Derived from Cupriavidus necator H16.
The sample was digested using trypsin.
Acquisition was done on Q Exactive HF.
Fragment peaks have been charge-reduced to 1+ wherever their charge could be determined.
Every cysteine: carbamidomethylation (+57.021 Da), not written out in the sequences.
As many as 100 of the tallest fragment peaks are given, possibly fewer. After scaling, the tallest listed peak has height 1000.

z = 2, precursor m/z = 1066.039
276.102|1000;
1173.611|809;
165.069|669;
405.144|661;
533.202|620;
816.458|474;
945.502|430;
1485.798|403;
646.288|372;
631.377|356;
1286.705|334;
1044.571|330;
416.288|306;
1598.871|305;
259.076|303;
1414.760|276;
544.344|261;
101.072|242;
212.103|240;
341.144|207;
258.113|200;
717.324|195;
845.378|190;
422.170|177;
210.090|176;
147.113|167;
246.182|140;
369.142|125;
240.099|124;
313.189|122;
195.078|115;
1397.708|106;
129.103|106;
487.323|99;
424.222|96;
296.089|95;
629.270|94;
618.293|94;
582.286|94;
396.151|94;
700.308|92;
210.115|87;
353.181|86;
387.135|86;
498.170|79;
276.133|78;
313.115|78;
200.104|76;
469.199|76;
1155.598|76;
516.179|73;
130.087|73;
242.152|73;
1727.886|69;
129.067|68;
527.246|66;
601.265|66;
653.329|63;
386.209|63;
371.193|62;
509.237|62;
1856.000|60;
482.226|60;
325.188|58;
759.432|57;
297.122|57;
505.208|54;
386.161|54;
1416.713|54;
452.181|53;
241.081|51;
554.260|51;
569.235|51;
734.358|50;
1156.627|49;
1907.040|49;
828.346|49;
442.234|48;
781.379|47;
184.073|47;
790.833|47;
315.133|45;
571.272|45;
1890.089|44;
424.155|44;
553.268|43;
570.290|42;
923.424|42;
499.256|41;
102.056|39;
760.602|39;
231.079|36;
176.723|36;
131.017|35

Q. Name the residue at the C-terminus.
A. K, lysine.

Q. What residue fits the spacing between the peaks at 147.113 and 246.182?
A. Gap 99.069: valine (V), residue mass 99.068.

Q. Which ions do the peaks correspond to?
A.
147.113 → y1
246.182 → y2
416.288 → y4
487.323 → y5
544.344 → y6
631.377 → y7
759.432 → y8
816.458 → y9
945.502 → y10
1044.571 → y11
1173.611 → y12
1286.705 → y13
1414.760 → y14
1485.798 → y15
1598.871 → y16
1856.000 → y18
276.102 → b2
405.144 → b3
533.202 → b4
646.288 → b5
717.324 → b6
845.378 → b7
129.103 → y1-H2O
130.087 → y1-NH3
1155.598 → y12-H2O
1397.708 → y14-NH3
212.103 → b2-CH4SO
259.076 → b2-NH3
341.144 → b3-CH4SO
387.135 → b3-H2O
516.179 → b4-NH3
582.286 → b5-CH4SO
629.270 → b5-NH3
653.329 → b6-CH4SO
700.308 → b6-NH3
828.346 → b7-NH3
505.208 → a4
618.293 → a5
129.067 → internal GA
200.104 → internal AQ
242.152 → internal QL
297.122 → internal EGQ-H2O
313.189 → internal QLA
315.133 → internal EGQ
353.181 → internal EQL-H2O
371.193 → internal EQL
442.234 → internal EQLA
101.072 → immonium Q
102.056 → immonium E

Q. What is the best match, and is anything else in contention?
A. M[Oxidation]QEQLAQIEVEGQSGAGLVK (0.99)

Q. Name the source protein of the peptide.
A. Multifunctional fusion protein (cR, Q0K938), residues 23 to 42; it is shared, with other genes numbering 1.

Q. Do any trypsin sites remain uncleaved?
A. There are none.

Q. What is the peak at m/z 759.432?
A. The ion y8 gives the peak at m/z 759.432; it corresponds to the last 8 residues (QSGAGLVK), charge 1+.

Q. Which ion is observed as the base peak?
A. m/z 276.102 is identified as b2, representing the first 2 residues (MQ), charge 1+.